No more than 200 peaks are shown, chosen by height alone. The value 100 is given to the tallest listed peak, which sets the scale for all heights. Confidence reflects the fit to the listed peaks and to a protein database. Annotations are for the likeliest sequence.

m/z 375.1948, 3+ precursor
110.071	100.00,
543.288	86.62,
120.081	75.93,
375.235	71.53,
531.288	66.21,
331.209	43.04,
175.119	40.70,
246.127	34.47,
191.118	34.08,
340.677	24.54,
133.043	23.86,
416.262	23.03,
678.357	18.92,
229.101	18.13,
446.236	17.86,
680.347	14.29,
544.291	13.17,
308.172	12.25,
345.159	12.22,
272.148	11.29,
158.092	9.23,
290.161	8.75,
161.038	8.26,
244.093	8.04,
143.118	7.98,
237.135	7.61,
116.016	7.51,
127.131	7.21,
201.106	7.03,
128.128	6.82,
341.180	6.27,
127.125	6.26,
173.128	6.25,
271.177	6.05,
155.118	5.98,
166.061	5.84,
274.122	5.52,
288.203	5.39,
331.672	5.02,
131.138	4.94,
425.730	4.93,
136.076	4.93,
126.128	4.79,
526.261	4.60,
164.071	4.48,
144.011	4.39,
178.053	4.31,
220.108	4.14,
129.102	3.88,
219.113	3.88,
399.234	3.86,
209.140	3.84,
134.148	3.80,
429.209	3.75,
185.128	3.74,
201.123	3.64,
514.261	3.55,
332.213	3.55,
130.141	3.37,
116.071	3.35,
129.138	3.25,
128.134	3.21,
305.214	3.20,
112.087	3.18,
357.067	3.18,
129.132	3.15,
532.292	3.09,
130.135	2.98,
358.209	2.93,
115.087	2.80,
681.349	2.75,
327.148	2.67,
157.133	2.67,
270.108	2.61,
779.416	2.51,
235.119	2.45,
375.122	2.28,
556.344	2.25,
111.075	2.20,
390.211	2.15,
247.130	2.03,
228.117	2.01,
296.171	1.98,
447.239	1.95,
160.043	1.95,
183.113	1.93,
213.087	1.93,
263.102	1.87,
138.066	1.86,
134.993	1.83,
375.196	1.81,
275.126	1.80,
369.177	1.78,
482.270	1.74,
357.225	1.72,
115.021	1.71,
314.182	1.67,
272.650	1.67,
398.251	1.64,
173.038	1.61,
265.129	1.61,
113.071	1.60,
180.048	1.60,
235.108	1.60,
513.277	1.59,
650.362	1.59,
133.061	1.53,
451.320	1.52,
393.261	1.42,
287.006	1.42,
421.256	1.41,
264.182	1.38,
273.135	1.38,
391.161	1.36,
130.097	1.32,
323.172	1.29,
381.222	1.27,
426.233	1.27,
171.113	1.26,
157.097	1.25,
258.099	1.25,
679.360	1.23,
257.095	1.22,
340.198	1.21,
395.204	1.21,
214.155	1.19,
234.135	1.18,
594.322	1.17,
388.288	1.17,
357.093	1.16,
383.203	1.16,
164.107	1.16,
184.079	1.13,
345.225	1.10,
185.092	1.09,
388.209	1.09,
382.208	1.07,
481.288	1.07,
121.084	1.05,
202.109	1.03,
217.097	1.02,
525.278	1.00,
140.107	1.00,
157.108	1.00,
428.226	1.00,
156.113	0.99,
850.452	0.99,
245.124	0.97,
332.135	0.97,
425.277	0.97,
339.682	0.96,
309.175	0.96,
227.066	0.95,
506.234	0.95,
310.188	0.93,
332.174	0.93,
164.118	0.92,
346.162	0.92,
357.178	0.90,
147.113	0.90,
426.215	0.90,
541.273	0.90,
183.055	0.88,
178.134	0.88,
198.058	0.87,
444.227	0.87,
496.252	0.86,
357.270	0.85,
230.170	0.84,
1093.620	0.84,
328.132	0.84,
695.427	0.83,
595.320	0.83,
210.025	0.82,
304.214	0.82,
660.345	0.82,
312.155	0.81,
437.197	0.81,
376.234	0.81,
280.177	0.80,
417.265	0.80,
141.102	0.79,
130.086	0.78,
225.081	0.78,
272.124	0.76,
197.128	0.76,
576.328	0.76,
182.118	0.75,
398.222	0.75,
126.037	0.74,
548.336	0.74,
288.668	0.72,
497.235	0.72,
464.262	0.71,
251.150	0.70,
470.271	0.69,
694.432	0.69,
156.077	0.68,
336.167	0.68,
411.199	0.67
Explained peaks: immonium H 110.071; y5 543.288; y3 331.209; y1 175.119; a2 246.127; y6++ 340.677; immonium C(cam) 133.043; y4 446.236; y6 680.347; y5 isotope 544.291; internal AVH 308.172; b3 345.159; y5++ 272.148; y1-NH3 158.092; internal AV-CO 143.118; internal VH 237.135; reporter ion 127.131; reporter ion 128.128; y6++ isotope 341.180; reporter ion 127.125; b2 274.122; y6-H2O++ 331.672; reporter ion 131.138; y8++ 425.730; reporter ion 126.128; y5-NH3 526.261; internal GV-CO 129.102; internal VH-CO 209.140; reporter ion 134.148; y4-NH3 429.209; internal LA 185.128; reporter ion 130.141; reporter ion 129.138; reporter ion 128.134; immonium R-NH3 112.087; reporter ion 129.132; reporter ion 130.135; y6 isotope 681.349; b3-H2O 327.148; internal LA-CO 157.133; internal PDG 270.108; y7 779.416; internal HP 235.119; immonium H isotope 111.075; y7++ 390.211; a2 isotope 247.130; y4 isotope 447.239; internal PD 213.087; prec+++ 375.196; b2 isotope 275.126; internal PDGV 369.177; y9++ 482.270; y3-NH3 314.182; y5++ isotope 272.650; internal LAVH 421.256; y8++ isotope 426.233; internal AV 171.113; internal GV 157.097; internal PD-CO 185.092; y5-H2O 525.278; y1-H2O 157.108; y4-H2O 428.226; y8 850.452; internal AVH isotope 309.175; y6-H2O++ isotope 332.174; b3 isotope 346.162; b4-H2O 426.215; b4 444.227; internal DGV 272.124
Plausible peptides:
#1 C(cam)LAVHPDGVR [99%]
PTMs: carbamidomethylation on C1; Molecular formula: C47H78N16O14S; Precursor mass error: +1.9 ppm; Taxon: Mus musculus; Neutral mass: 1122.563 Da; Order not fixed by the main ion series: G8-V9

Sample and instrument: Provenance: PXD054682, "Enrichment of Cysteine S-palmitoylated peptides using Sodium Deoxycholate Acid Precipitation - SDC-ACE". Organisms in this study: Acyrthosiphon pisum and Mus musculus. Experimental condition: material: tissue membrane protein fraction (pooled TMT mix of six tissues); tmt channels: kidney, heart, brain, liver, brown adipose tissue, white adipose tissue (2 replicates each), tissue mixture; extract: SDC-ACE enriched de-palmitoylated peptides; method: TMTpro labelling, high pH RP fractionation, Orbitrap Exploris 480, HCD; fraction: high pH fraction 04. The peptides come from proteins digested with trypsin. Method used for fragmentation: HCD.